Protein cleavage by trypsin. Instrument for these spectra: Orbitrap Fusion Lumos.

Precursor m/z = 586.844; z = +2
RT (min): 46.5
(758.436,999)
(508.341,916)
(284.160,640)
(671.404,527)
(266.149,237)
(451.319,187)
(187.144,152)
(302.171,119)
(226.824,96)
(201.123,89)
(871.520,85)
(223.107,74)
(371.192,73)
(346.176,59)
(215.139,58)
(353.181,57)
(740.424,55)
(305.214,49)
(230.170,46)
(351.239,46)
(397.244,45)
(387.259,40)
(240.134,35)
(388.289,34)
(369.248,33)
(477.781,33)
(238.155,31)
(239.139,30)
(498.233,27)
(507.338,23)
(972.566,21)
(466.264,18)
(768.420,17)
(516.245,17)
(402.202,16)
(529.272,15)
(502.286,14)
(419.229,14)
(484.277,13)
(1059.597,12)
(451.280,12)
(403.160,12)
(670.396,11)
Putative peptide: LSTISYGK(+304.21) (99%)
Calculated monoisotopic mass: 1171.6773 Da; Intensity explained: 79%; Protein: Peptidoglycan-associated lipoprotein (pal, Q6MQ51); Observed mass: 1171.673 Da; Order taken from the database: none
Annotation:
  187.144 int. TI-CO
  201.123 b2
  215.139 int. TI
  284.160 b3-H2O
  302.171 b3
  305.214 cleaved tag
  397.244 b4-H2O
  451.319 y1
  477.781 y6-H2O++
  484.277 b5-H2O
  502.286 b5
  508.341 y2
  671.404 y3
  740.424 y4-H2O
  758.436 y4
  871.520 y5
  972.566 y6
  1059.597 y7